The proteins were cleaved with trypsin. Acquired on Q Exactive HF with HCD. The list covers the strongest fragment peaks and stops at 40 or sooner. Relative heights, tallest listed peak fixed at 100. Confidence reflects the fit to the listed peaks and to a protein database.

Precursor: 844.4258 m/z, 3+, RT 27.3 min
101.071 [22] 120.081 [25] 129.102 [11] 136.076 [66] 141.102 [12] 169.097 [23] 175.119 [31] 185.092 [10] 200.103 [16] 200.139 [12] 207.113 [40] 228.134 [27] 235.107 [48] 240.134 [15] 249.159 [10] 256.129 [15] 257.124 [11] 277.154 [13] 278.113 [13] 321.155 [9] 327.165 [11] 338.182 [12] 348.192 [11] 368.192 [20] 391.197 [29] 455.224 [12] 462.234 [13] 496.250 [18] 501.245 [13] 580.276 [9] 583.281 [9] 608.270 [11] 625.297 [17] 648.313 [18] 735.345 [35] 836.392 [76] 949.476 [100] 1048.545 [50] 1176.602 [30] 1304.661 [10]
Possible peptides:
* AYLNYLYSPAAQQVITSFYYR | 99%
Elemental formula: C121H171N27O33 | Theoretical neutral mass: 2530.2533 Da | Mass error: +0.9 ppm | Backbone bonds with an ion: 14 of 20
Marked peaks: 101.071 [Q immonium], 120.081 [F immonium], 136.076 [Y immonium], 141.102 [internal PA-CO], 169.097 [internal PA], 175.119 [y(1)], 185.092 [internal SP], 200.103 [internal AQ], 200.139 [internal LN-CO], 207.113 [a(2)], 228.134 [internal LN], 235.107 [b(2)], 240.134 [internal PAA], 249.159 [internal YL-CO], 256.129 [internal SPA], 257.124 [internal QQ], 277.154 [internal YL], 278.113 [internal NY], 321.155 [y(2)-NH3], 327.165 [internal SPAA], 338.182 [y(2)], 348.192 [b(3)], 368.192 [internal PAAQ], 391.197 [internal YLN], 462.234 [b(4)], 496.250 [internal PAAQQ], 501.245 [y(3)], 608.270 [b(5)-NH3], 625.297 [b(5)], 648.313 [y(4)], 735.345 [y(5)], 836.392 [y(6)], 949.476 [y(7)], 1048.545 [y(8)], 1176.602 [y(9)], 1304.661 [y(10)]